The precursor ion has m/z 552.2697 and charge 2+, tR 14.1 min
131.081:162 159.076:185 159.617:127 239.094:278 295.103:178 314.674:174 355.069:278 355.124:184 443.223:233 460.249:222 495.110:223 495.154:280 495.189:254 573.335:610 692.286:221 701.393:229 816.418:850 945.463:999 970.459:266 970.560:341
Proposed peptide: SAEDQLQGQK [near certain]
Modified residues: none
Elemental formula: C44H74N14O19
Monoisotopic mass: 1102.5255 Da
Precursor error: -0.6 ppm
Bond coverage: 5 of 9
Source protein: Uncharacterized protein (SS50377_23115, V6LB94)
Residues: 107-116
Taxon: Spironucleus salmonicida
Observed mass: 1102.525 Da
Stretches of unproven order: S1-A2, Q7-K10
Annotated peaks: 945.463 y8, 816.418 y7, 573.335 y5, 443.223 y4-17, 701.393 y6, 460.249 y4, 159.076 b2, 131.081 a2

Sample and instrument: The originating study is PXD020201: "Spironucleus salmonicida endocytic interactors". Source organism: Spironucleus salmonicida. Recorded for this sample: extract: native anti-HA co-immunoprecipitation eluate. Protease for the digest: trypsin. What were the spectra measured on? Orbitrap Fusion Lumos.